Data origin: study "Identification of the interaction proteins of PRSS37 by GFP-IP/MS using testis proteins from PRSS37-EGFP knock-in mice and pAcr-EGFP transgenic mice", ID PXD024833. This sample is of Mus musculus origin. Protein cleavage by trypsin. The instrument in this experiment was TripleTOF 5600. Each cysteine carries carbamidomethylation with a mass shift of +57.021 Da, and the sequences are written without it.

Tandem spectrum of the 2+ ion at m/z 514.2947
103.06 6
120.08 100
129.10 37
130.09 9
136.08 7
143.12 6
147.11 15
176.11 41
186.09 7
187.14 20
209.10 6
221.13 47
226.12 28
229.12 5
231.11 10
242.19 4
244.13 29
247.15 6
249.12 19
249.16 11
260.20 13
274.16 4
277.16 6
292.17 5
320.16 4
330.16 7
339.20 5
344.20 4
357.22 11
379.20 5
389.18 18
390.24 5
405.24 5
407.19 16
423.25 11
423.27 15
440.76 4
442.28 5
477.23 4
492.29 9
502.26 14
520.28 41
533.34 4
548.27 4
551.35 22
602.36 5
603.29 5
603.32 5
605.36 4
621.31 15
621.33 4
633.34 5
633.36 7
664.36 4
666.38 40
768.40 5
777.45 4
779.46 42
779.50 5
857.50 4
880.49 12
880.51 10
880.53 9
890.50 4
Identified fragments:
147.11,y1 +K
260.20,y2 +L
423.27,y3 +Y
551.35,y4 +K
666.38,y5 +D
779.46,y6 +I
390.24,y6++
880.51,y7 +T
440.76,y7++
249.12,b2 +FT
477.23,b4 +ID
768.40,b6 +KY
129.10,y1-H2O
130.09,y1-NH3
242.19,y2-H2O
533.34,y4-H2O
231.11,b2-H2O
344.20,b3-H2O
221.13,a2
229.12,ID internal
244.13,DK internal
249.16,YL-CO internal
277.16,YL internal
292.17,KY internal
330.16,TID internal
407.19,DKY internal
520.28,IDKY internal
120.08,immonium F
136.08,immonium Y
Interpretation: FTIDKYLK
Confidence in the match: secure
Theoretical neutral mass: 1026.5750 Da
Precursor error: -0.1 ppm
Bond coverage: 7 of 7
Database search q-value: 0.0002
Precursor neutral mass: 1026.575 Da